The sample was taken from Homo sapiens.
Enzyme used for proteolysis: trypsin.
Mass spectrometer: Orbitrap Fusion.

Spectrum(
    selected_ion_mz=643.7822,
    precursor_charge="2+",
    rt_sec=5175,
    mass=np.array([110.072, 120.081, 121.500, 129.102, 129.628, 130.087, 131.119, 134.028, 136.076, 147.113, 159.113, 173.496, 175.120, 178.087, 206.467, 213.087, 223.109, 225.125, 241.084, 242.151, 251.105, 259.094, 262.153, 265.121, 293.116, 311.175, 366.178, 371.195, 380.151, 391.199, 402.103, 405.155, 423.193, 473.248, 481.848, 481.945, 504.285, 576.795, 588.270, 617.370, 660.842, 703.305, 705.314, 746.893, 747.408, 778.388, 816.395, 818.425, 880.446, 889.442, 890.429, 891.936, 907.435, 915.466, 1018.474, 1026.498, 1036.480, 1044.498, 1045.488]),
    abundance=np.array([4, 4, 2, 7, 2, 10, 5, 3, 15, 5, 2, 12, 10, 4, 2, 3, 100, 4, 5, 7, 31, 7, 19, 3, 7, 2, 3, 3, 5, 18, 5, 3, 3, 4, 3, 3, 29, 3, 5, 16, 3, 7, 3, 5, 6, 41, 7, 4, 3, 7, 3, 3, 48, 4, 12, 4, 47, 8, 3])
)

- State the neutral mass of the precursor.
  1285.550 Da, where the mass equals 2 times (m/z − 1.00728).

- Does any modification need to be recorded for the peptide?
  Reportable modification: yes; carboxymethylation on C5.

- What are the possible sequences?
  SYEEC(+58.01)IIESR (confident)

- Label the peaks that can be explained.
  175.120 = y1 | 262.153 = y2 | 391.199 = y3 | 504.285 = y4 | 617.370 = y5 | 778.388 = y6 | 907.435 = y7 | 1036.480 = y8 | 251.105 = b2 | 380.151 = b3 | 1018.474 = y8-18 | 223.109 = a2 | 241.084 = internal-EE-18 | 259.094 = internal-EE | 265.121 = internal-YE-28 | 293.116 = internal-YE | 136.076 = Imm-Y

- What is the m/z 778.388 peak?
  mz=778.388; ion=y6; description=the last 6 residues (CIIESR), charge 1+